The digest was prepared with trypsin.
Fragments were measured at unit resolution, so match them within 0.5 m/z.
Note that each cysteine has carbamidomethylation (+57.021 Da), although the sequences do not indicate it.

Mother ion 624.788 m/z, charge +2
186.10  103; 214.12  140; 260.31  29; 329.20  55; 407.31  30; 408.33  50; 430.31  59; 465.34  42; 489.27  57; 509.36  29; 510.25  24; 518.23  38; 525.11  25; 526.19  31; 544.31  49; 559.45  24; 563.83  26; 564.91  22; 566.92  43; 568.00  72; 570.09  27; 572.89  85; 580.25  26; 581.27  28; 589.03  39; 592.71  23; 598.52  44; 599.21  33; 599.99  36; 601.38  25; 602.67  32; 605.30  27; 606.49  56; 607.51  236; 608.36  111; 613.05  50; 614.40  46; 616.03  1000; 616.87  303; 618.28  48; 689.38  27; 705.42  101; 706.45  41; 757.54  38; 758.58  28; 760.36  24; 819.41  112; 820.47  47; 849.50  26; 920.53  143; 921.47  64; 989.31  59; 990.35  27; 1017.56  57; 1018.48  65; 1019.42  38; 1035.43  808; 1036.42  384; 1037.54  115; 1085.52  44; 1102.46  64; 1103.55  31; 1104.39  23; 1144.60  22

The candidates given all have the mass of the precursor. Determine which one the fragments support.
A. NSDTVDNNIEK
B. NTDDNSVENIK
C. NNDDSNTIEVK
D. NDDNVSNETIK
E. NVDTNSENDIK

E, NVDTNSENDIK.

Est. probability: 99%
Fragment annotation:
260.31 y2 +IK
489.27 y4 +ND
618.28 y5 +E
705.42 y6 +S
819.41 y7 +N
920.53 y8 +T
1035.43 y9 +D
518.23 y9++
214.12 b2 +NV
329.20 b3 +D
430.31 b4 +T
544.31 b5 +N
760.36 b7 +SE
989.31 b9 +ND
1102.46 b10 +I
601.38 y5-NH3
1017.56 y9-H2O
1018.48 y9-NH3
526.19 b5-H2O
1085.52 b10-NH3
186.10 a2
616.03 precursor-H2O++
706.45 y6 isotope
820.47 y7 isotope
921.47 y8 isotope
990.35 b9 isotope
1019.42 y9-NH3 isotope
1036.42 y9 isotope
1103.55 b10 isotope